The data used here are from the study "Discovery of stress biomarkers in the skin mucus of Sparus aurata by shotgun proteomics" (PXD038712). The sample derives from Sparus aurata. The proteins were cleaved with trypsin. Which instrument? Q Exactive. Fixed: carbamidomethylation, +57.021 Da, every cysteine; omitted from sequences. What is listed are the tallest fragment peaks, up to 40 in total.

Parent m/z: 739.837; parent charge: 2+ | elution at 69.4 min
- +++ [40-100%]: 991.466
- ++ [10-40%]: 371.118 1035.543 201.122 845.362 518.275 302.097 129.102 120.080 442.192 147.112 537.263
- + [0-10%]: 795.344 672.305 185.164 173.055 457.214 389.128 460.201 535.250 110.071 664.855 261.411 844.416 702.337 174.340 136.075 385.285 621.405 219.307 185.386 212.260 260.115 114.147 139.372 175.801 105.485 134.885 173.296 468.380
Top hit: N(deam)GESVPVEEQFDK (prob. 98%)
PTMs: deamidation on N1; Intensity explained: 43%; Bonds covered: 7 of 12; Precursor neutral mass: 1477.659 Da; Order taken from the database: N1-G2, P6-V7, Q10-D12
Assignments: Imm-F at 120.08 | y1-H2O at 129.10 | y1 at 147.11 | b2 at 173.06 | b3 at 302.10 | b4-H2O at 371.12 | b4 at 389.13 | y4 at 537.26 | y6 at 795.34 | y8 at 991.47